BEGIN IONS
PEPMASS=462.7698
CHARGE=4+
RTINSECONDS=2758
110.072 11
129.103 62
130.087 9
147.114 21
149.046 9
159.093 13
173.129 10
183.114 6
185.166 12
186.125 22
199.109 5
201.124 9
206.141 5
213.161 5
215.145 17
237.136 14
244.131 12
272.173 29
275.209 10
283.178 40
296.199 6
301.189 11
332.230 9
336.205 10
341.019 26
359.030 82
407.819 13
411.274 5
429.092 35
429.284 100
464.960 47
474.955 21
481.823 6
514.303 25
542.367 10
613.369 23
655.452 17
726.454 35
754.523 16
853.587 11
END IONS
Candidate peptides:
1) SGVNSWQVHVVLLPGKK [confident]
Modifications: none
Formula: C85H138N24O22
Calculated mass: 1847.0418 Da
Error: +4.5 ppm
Share of listed intensity explained: 45%
From protein: Synaptotagmin-16 (SYT16, Q17RD7)
Location: 383-399
Observed mass: 1847.050 Da
Order not fixed by the main ion series: S1-V3, N4-H9
Marked peaks: 147.114 (y1), 275.209 (y2), 332.230 (y3), 429.284 (y4), 215.145 (y4++), 542.367 (y5), 655.452 (y6), 754.523 (y7), 853.587 (y8), 244.131 (b3), 129.103 (y1-H2O), 130.087 (y1-NH3), 411.274 (y4-H2O), 283.178 (internal PGK), 336.205 (internal VHV), 110.072 (imm(H)), 159.093 (imm(W))

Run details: Sample organism: Homo sapiens. Proteins were subjected to digestion with trypsin. Fragmentation mode: HCD.